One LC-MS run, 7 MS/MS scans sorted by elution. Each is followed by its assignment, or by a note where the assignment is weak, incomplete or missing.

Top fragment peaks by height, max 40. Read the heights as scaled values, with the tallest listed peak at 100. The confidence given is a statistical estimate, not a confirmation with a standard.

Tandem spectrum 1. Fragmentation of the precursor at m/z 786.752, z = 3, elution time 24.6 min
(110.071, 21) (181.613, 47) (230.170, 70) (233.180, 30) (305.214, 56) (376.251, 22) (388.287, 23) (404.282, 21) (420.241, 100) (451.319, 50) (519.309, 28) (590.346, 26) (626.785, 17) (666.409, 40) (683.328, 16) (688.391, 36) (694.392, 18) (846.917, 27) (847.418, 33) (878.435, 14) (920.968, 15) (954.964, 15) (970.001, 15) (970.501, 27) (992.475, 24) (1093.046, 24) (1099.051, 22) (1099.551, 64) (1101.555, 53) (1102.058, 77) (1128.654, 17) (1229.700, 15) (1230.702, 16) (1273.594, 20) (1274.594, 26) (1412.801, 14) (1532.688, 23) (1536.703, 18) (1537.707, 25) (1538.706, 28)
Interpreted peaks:
ion	m/z
y1	451.319
y3	666.409
y7	1128.654
y8	1229.700
y15^2+	970.001
b1	420.241
b2	519.309
b3	590.346
b6	878.435
b7	992.475
b13^2+	846.917
imm(H)	110.071
cleaved tag	305.214
b13^2+ M+1	847.418
y15^2+ M+1	970.501
y8 M+1	1230.702
Candidate peptides:
1) [TMTpro]-DVAC[Carbamidomethyl]GANHTLVLDSQK[TMTpro], carrying a sodium ion in place of a proton (+21.982 Da) at an undetermined site (90%)

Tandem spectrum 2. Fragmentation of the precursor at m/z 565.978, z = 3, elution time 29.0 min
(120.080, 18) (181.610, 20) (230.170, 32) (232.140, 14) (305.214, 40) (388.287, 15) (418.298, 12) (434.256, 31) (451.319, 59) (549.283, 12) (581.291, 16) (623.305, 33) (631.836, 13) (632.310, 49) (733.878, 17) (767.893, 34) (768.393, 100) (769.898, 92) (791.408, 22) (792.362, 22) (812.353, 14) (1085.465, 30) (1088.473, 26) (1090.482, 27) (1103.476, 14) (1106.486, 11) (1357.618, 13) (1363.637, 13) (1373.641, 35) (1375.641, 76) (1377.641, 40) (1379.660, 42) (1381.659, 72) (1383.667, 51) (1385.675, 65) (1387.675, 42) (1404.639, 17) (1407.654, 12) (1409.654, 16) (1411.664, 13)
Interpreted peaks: no assignments
Candidate peptides: unknown

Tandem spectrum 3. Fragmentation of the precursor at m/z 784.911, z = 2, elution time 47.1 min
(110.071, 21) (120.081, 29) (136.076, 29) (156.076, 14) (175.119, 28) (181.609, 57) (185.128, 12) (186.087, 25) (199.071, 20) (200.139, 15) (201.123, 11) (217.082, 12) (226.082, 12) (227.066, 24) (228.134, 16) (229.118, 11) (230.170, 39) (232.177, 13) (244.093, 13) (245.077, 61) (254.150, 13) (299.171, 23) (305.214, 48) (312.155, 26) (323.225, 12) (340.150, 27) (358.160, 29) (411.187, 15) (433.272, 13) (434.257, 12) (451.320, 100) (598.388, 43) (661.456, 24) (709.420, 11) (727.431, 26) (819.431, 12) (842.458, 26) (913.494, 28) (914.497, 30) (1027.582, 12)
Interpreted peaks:
ion	m/z
y1	451.320
y2	598.388
y3	727.431
y4	842.458
y5	913.494
b2	245.077
b3	358.160
y3-H2O	709.420
b2-H2O	227.066
b3-H2O	340.150
b4-H2O	411.187
a2	217.082
IA internal	185.128
AN internal	186.087
NL-CO internal	200.139
DI-CO internal	201.123
NL internal	228.134
DI internal	229.118
IAN internal	299.171
imm(F)	120.081
cleaved tag	305.214
y5 M+1	914.497
Candidate peptides:
1) EDIANLADEFK[TMTpro] (99%)
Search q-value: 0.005

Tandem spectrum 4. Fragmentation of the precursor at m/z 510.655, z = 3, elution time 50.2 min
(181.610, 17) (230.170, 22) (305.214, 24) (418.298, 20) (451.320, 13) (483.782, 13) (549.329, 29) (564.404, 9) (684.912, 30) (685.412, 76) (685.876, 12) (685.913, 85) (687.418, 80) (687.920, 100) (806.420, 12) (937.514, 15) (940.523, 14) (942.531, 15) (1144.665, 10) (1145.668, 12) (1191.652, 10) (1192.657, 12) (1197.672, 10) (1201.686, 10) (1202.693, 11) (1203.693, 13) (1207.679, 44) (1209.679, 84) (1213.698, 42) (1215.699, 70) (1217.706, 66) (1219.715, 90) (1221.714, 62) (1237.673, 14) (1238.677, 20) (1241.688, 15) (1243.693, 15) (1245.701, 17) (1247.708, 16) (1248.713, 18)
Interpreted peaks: no assignments
Candidate peptides: none found

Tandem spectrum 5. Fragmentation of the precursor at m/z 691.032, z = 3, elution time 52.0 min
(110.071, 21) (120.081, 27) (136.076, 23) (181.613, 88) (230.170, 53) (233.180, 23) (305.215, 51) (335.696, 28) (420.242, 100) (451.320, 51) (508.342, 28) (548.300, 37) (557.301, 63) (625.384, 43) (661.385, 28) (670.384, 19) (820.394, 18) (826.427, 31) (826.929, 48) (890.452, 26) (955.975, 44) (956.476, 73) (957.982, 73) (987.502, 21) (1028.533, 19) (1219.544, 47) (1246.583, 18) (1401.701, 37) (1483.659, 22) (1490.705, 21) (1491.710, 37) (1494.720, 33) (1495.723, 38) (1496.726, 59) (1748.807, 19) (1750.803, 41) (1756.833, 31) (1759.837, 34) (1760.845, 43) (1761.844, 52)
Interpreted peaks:
ion	m/z
y1	451.320
y2	508.342
y9	1401.701
y11^2+	826.427
b1	420.242
b2	557.301
b3	670.384
b3^2+	335.696
imm(H)	110.071
imm(F)	120.081
imm(Y)	136.076
cleaved tag	305.215
y11^2+ M+1	826.929
Candidate peptides:
1) [TMTpro]-DHIMEIFSTYGK[TMTpro], carrying a sodium ion in place of a proton (+21.982 Da) at an undetermined site (40%)
2) something else (60%)

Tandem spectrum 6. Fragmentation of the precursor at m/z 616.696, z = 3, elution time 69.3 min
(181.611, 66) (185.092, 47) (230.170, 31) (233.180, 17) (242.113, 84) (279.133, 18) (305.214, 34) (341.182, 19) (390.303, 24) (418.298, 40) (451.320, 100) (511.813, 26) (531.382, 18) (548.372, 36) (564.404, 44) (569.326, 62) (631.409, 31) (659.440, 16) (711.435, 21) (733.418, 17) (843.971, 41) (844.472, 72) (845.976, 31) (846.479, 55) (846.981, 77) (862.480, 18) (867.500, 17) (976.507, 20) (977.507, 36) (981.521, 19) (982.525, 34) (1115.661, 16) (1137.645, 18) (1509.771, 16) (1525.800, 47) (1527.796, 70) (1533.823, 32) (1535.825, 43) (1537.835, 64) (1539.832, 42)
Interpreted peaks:
ion	m/z
y1	451.320
y2	548.372
y3	711.435
b1	418.298
b2	531.382
b3	659.440
b7	1137.645
a1	390.303
cleaved tag	305.214
Candidate peptides:
1) [TMTpro]-IIQLLDDYPK[TMTpro] + a sodium ion in place of a proton (+21.982 Da) (site open) (90%)

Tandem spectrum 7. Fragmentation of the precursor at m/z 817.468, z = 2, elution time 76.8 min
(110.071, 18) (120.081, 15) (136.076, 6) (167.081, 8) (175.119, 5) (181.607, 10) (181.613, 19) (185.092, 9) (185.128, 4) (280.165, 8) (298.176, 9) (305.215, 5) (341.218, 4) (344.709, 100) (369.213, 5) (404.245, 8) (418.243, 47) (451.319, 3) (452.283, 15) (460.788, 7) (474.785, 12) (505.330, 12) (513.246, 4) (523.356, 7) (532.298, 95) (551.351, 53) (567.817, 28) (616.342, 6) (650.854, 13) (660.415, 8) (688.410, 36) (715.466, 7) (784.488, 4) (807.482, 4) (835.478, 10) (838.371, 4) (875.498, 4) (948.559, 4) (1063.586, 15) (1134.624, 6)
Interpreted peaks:
ion	m/z
b1	452.283
b2	551.351
b3	688.410
b4	835.478
b5	948.559
b6	1063.586
b6^2+	532.298
b7	1134.624
b7^2+	567.817
b8^2+	616.342
y2-H2O	185.128
b9-H2O^2+	650.854
a2	523.356
a3	660.415
a4	807.482
PS-H2O internal	167.081
PS internal	185.092
PSL-H2O internal	280.165
PSL internal	298.176
APSL internal	369.213
HFID internal	513.246
imm(H)	110.071
imm(F)	120.081
cleaved tag	305.215
Candidate peptides:
1) [TMTpro]-FVHFIDAPSLAL (99%)
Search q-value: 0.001

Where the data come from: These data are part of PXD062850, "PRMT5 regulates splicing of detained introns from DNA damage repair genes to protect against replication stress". Organism(s): Homo sapiens. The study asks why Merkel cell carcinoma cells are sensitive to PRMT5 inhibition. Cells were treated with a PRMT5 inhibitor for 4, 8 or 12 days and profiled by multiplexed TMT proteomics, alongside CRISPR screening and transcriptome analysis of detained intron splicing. Urea lysis, reduction and alkylation, chloroform-methanol precipitation, LysC/trypsin digestion, TMT labelling, basic pH reversed-phase fractionation (96 concatenated to 24, 12 analysed), LC-MS/MS on Orbitrap Eclipse. Sample conditions: material: Merkel cell carcinoma cells. The protein sample was treated with trypsin for digestion. Recorded with HCD fragmentation (instrument: Orbitrap Eclipse).